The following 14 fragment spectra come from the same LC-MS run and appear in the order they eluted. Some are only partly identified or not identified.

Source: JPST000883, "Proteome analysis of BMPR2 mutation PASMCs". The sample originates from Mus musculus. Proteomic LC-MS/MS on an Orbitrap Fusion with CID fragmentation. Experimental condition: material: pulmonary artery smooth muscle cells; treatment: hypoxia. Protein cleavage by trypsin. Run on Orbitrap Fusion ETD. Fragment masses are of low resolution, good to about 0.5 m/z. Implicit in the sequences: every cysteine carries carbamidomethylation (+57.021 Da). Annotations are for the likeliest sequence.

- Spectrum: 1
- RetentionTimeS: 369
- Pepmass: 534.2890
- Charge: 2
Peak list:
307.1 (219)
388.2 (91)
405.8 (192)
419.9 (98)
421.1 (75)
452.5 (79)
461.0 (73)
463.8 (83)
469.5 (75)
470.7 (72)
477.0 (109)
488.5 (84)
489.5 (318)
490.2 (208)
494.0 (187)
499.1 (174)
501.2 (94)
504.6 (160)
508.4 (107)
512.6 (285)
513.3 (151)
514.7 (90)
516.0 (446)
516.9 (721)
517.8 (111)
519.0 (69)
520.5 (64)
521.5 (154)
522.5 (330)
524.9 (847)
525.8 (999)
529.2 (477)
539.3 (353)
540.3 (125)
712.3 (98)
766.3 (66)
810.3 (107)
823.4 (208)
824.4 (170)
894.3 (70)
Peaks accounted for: 524.9 prec-18^2+, 529.2 b5, 539.3 y4, 540.3 y4 isotope
Assignment: SRAVDHVQR (leaning, 75%)

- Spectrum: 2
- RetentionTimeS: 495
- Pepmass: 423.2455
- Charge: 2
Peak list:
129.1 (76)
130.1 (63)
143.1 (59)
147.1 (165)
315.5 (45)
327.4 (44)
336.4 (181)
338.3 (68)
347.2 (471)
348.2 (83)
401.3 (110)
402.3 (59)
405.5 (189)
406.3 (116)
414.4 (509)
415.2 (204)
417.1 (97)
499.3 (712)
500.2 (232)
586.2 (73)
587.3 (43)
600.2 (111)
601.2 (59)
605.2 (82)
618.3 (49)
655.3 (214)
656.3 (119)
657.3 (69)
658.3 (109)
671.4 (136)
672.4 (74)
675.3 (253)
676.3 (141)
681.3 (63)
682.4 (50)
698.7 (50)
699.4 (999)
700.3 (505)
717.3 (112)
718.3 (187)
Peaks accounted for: 699.4 b7, 499.3 b5, 414.4 prec-18^2+, 700.3 b7 isotope, 347.2 y3, 675.3 y6, 500.2 b5 isotope, 147.1 y1, 676.3 y6 isotope, 671.4 a7, 600.2 b6, 658.3 y6-17, 129.1 y1-18, 338.3 y6^2+, 681.3 b7-18, 143.1 a2, 618.3 y5
Assignment: GIGRDTVK (confident, 98%)
Theoretical neutral mass: 844.4767 Da; Precursor error: -0.3 ppm; Intensity explained: 67%; Backbone bonds with an ion: 5 of 7; Protein: Carbonyl reductase [NADPH] 2 (Cbr2, P08074); Order taken from the database: G1-I2, R4-D5

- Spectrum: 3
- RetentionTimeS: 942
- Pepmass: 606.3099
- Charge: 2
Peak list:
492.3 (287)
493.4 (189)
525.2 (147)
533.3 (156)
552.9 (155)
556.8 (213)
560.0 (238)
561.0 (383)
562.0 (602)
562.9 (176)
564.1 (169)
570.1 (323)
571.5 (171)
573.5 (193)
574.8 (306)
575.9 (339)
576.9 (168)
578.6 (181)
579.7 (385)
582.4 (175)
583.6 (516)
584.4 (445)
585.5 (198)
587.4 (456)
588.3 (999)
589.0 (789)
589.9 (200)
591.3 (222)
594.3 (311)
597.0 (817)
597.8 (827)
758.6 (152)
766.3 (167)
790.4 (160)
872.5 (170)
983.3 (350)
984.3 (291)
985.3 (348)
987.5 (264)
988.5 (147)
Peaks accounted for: 597.0 prec-18^2+, 987.5 y9, 872.5 y8, 766.3 b7, 758.6 y7, 988.5 y9 isotope, 525.2 b5
Assignment: SHDNAQLITGR (confident, 99%)
Theoretical neutral mass: 1210.6054 Da; Precursor error: -0.2 ppm; Intensity explained: 15%; Backbone bonds with an ion: 5 of 10; Protein: Disintegrin and metalloproteinase domain-containing protein 19 (Adam19, O35674); Order taken from the database: S1-H2, Q6-L7, I8-R11

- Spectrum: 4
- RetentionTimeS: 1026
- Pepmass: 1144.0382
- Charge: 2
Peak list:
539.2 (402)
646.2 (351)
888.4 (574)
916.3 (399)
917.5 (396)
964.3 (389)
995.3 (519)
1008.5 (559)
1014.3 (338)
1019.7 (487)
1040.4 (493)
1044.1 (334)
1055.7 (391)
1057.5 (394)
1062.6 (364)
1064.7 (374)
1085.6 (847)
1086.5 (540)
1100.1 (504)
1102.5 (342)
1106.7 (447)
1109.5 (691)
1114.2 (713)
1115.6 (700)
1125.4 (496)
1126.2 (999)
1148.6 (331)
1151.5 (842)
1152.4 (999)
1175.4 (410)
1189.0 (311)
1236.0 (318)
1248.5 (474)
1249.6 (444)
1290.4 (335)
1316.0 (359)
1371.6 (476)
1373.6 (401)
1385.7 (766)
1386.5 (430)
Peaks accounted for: 1085.6 y9, 1385.7 y11, 1086.5 y9 isotope, 1248.5 y10, 1249.6 y10 isotope, 1386.5 y11 isotope, 539.2 y4, 1014.3 y8
Assignment: IGKVDCTQHYAVCSEHQVR (fairly confident, 90%)
Theoretical neutral mass: 2286.0634 Da; Precursor error: -0.7 ppm; Intensity explained: 21%; Backbone bonds with an ion: 5 of 18; Protein: Thioredoxin domain-containing protein 5 (Txndc5, Q91W90); Order taken from the database: I1-Q8, V12-E15, H16-R19

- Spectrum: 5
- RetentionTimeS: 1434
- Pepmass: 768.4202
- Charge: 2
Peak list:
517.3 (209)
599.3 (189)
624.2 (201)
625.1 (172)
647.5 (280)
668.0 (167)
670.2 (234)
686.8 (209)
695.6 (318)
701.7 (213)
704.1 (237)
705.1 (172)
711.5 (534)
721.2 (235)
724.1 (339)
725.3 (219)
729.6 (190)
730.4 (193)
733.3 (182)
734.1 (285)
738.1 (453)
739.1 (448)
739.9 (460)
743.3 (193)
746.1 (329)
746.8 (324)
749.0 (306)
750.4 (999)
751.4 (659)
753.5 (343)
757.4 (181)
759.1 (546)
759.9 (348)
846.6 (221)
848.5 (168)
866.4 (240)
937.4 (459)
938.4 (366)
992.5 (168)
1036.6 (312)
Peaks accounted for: 759.1 prec-18^2+, 937.4 y8, 695.6 b12^2+, 1036.6 y9, 647.5 y11^2+, 866.4 y7, 670.2 b6, 517.3 y4, 599.3 b5
Assignment: LEEKVAAYDKLEK (confident, 99%)
Theoretical neutral mass: 1534.8243 Da; Precursor error: +1.0 ppm; Intensity explained: 23%; Backbone bonds with an ion: 6 of 12; Protein: Myosin-9 (Myh9, Q8VDD5); Order taken from the database: L1-E2, E3-K4, A7-D9, K10-E12

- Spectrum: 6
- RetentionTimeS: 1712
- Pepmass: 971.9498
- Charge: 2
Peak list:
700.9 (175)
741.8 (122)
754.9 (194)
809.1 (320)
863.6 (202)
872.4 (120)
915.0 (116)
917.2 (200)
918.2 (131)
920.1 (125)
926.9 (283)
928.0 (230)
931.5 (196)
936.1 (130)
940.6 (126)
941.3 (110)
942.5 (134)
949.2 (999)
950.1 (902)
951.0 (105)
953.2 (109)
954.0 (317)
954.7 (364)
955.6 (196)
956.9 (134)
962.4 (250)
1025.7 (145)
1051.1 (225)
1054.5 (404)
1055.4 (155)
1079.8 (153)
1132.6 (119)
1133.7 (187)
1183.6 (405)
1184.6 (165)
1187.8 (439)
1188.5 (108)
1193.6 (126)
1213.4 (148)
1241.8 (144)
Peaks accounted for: 1183.6 y11, 1054.5 y10, 1184.6 y11 isotope, 872.4 b8-17, 915.0 y17^2+
Assignment: NGCEGEIESPASSTHVLR (tentative, 60%)

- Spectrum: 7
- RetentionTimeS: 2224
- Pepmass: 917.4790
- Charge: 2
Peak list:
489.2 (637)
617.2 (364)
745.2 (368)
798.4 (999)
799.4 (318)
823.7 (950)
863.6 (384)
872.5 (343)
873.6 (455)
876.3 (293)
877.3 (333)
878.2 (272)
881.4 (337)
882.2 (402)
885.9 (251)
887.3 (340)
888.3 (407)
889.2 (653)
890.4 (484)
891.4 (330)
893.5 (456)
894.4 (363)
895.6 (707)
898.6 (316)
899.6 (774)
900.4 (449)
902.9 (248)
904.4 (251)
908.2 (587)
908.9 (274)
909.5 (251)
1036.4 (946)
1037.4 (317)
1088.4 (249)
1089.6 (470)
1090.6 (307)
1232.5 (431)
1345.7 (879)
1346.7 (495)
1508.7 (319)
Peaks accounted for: 798.4 y7, 1036.4 b8, 1345.7 y11, 489.2 y4, 908.2 prec-18^2+, 1346.7 y11 isotope, 1089.6 y9, 1232.5 b10, 745.2 b6, 617.2 b5, 1508.7 y12, 799.4 y7 isotope, 1037.4 b8 isotope, 1090.6 y9 isotope, 909.5 y8-17
Assignment: STHYQQYQPVITLQK (confident, 99%)
Theoretical neutral mass: 1832.9421 Da; Precursor error: +0.7 ppm; Intensity explained: 43%; Backbone bonds with an ion: 7 of 14; Protein: Cell migration-inducing and hyaluronan-binding protein (Cemip, Q8BI06); Order taken from the database: S1-H3, Y7-Q8, P9-V10, T12-K15

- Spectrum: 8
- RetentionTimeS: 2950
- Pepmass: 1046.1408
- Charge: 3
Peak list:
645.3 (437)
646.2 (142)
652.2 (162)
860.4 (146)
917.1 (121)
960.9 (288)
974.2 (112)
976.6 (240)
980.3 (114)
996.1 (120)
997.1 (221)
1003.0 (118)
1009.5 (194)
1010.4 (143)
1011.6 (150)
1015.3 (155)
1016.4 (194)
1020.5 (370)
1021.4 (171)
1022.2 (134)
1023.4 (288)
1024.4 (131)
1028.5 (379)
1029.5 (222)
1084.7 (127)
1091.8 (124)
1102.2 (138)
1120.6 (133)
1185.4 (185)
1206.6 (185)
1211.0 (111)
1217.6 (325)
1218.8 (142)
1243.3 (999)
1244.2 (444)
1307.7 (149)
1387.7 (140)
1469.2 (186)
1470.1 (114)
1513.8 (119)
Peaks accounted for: 1243.3 y20^2+, 645.3 y5, 1020.5 y8, 976.6 y16^2+, 1009.5 b16^2+, 1469.2 y23^2+, 1206.6 y10, 1185.4 b9, 1021.4 y8 isotope, 652.2 b5, 1307.7 y21^2+, 860.4 y7, 646.2 y5 isotope, 1387.7 y22^2+
Assignment: KAYCEPCYINTLEQCSVCSKPIMER (fairly confident, 90%)
Theoretical neutral mass: 3135.3956 Da; Precursor error: +1.6 ppm; Intensity explained: 44%; Backbone bonds with an ion: 10 of 24; Protein: Lipoma-preferred partner homolog (Lpp, Q8BFW7); Order taken from the database: K1-A2, P6-I9, N10-C15, S19-K20, P21-R25

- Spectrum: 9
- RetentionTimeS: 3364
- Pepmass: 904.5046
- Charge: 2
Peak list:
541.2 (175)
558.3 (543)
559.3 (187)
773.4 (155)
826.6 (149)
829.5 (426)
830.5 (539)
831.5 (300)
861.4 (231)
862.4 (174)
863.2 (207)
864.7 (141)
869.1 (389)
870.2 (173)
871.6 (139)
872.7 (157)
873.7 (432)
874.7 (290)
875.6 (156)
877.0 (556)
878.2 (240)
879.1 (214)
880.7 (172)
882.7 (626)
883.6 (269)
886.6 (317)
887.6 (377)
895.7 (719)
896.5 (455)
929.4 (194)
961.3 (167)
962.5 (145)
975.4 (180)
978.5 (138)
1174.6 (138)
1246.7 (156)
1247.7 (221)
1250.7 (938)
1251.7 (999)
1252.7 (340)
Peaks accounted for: 1250.7 y11, 895.7 prec-18^2+, 558.3 b5, 559.3 b5 isotope, 541.2 b5-17, 773.4 y7-18, 826.6 y15^2+
Assignment: RKGTDVNVFTTILTSR (tentative, 60%)

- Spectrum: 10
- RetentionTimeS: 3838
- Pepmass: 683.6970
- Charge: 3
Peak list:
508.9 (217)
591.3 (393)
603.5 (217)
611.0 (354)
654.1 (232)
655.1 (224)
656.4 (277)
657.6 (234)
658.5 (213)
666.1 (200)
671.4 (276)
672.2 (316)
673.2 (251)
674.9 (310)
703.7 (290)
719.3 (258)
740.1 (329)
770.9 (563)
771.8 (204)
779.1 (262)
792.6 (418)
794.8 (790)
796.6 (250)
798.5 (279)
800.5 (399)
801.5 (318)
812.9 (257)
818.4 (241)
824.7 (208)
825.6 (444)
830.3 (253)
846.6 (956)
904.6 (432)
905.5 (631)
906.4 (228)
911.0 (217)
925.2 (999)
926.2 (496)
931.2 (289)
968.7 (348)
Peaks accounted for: 925.2 y17^2+, 794.8 b15^2+, 905.5 y8, 591.3 y5, 968.7 y18^2+, 671.4 b13-18^2+, 818.4 y7, 654.1 y12^2+, 906.4 y8 isotope
Assignment: LSSLDNLKSSVSQVESDLK (fairly confident, 90%)
Theoretical neutral mass: 2048.0637 Da; Precursor error: +2.7 ppm; Intensity explained: 29%; Backbone bonds with an ion: 7 of 18; Protein: Cytoskeleton-associated protein 4 (Ckap4, Q8BMK4); Order taken from the database: S3-L7, K8-V11, Q13-V14, S16-K19

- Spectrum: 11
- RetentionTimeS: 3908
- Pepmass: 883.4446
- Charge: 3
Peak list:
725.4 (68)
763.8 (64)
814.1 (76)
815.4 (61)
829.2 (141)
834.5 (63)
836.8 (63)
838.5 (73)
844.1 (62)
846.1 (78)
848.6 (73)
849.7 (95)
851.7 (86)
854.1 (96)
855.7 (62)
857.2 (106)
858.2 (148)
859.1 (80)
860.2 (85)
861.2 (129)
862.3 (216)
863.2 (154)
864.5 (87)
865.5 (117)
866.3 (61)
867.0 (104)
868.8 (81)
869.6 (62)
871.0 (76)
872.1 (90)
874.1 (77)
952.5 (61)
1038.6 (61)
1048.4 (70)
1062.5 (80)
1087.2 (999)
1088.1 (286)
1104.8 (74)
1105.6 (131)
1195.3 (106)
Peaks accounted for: 1087.2 y19^2+, 1105.6 y10, 865.5 b15^2+, 1195.3 b21^2+, 854.1 y15-18^2+, 1048.4 y9, 1038.6 y18^2+
Assignment: FSLKPYTSFEELTGEKEMAAELK (fairly confident, 90%)
Theoretical neutral mass: 2647.3091 Da; Precursor error: +1.1 ppm; Intensity explained: 34%; Backbone bonds with an ion: 6 of 22; Protein: Prostaglandin G/H synthase 2 (Ptgs2, Q05769); Order taken from the database: F1-K4, Y6-T13, K16-E21, L22-K23

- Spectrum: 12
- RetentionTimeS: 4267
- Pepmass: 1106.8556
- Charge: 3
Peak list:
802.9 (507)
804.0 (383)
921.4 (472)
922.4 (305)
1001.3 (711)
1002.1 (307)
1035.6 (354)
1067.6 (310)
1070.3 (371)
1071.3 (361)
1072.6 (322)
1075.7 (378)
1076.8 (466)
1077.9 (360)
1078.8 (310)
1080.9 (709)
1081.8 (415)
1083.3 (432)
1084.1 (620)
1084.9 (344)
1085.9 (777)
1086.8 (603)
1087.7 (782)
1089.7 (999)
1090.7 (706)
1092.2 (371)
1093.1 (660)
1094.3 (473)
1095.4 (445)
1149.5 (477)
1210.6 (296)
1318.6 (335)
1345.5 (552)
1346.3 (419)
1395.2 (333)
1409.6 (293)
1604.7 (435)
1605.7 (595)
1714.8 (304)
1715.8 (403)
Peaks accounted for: 1085.9 b20^2+, 1001.3 y18^2+, 1080.9 y19^2+, 1345.5 y24^2+, 1149.5 y10, 921.4 y8, 1604.7 y14, 1715.8 b16 isotope, 1318.6 b12, 922.4 y8 isotope, 1714.8 b16
Assignment: TNSDLVSLAKECPGIEPVCVDLGDWDATEK (tentative, 60%)

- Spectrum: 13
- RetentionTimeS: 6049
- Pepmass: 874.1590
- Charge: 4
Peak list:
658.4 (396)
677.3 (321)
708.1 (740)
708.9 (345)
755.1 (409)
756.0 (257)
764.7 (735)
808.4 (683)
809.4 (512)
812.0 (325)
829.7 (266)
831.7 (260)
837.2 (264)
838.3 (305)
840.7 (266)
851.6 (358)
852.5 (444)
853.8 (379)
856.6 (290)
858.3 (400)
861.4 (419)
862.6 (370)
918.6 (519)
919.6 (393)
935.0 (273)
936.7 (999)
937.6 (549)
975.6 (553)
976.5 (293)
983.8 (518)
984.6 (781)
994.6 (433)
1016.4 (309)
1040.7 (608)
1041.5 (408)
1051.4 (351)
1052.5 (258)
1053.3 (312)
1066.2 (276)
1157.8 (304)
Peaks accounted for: 936.7 b17^2+, 808.4 y7, 1040.7 y18^2+, 918.6 y16^2+, 994.6 y8, 861.4 y15^2+, 1051.4 y9, 677.3 y6, 1016.4 b9, 1157.8 b21^2+, 1052.5 y9 isotope
Assignment: FALNNPEMVEGLVLMNVNPCAEGWMDWAASK (fairly confident, 90%)
Theoretical neutral mass: 3492.5975 Da; Precursor error: +2.7 ppm; Intensity explained: 31%; Backbone bonds with an ion: 10 of 30; Protein: Protein NDRG1 (Ndrg1, Q62433); Order taken from the database: F1-V9, E10-V13, L14-M15, N18-A21, D26-K31

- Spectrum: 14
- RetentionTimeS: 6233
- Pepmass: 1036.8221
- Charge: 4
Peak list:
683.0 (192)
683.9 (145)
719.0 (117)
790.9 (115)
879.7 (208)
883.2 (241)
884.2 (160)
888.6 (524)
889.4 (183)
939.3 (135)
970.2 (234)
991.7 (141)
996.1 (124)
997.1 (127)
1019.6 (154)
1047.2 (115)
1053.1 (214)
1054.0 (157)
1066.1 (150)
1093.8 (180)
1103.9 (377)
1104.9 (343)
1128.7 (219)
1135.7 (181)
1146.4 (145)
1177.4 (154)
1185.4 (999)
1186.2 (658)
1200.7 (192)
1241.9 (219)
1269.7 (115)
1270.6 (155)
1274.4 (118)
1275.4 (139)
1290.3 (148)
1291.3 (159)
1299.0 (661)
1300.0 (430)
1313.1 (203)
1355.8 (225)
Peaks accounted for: 1185.4 y20^2+, 1299.0 y22^2+, 888.6 b16^2+, 1103.9 y19^2+, 1241.9 y21^2+, 1053.1 y18^2+, 1146.4 b10, 939.3 y16^2+
Assignment: QLSLSPEEYVFAALNLYTDIINIFLYILTIIGRAKE (fairly confident, 90%)
Theoretical neutral mass: 4143.2548 Da; Precursor error: +1.1 ppm; Intensity explained: 35%; Backbone bonds with an ion: 7 of 35; Protein: Protein lifeguard 1 (Grina, Q9ESF4); Order taken from the database: Q1-V10, F11-L14, D19-I20, I21-E36